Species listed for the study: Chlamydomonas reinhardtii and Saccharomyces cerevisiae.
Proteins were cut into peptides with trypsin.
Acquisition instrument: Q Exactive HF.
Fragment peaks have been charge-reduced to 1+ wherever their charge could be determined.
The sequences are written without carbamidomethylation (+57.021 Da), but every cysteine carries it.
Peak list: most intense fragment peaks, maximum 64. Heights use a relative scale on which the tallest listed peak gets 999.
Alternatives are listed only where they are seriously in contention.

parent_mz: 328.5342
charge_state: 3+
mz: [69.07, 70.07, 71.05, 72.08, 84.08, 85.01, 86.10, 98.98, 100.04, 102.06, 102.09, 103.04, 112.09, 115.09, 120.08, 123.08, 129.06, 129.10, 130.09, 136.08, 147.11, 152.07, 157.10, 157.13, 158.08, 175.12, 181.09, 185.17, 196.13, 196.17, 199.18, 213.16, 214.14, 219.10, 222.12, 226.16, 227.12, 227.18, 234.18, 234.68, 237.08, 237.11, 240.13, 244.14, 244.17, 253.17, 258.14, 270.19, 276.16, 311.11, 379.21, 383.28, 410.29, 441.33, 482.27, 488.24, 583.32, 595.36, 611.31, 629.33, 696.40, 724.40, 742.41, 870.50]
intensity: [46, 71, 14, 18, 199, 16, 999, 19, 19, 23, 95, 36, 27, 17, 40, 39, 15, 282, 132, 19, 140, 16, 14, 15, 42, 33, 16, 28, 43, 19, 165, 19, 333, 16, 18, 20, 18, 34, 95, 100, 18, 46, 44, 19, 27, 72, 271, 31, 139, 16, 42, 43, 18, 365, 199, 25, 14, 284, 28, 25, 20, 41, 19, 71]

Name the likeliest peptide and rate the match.
ILLRPDEK (prob. 99%)

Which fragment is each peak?
147.11 y(1); 276.16 y(2); 488.24 y(4); 379.21 y(6)++; 870.50 y(7); 227.18 b(2); 129.10 y(1)-H2O; 130.09 y(1)-NH3; 258.14 y(2)-H2O; 199.18 a(2); 270.19 int LR; 383.28 int LLR; 482.27 int LRPD; 70.07 P immonium; 84.08 K-NH3 immonium; 86.10 L/I immonium; 102.06 E immonium; 112.09 R-NH3 immonium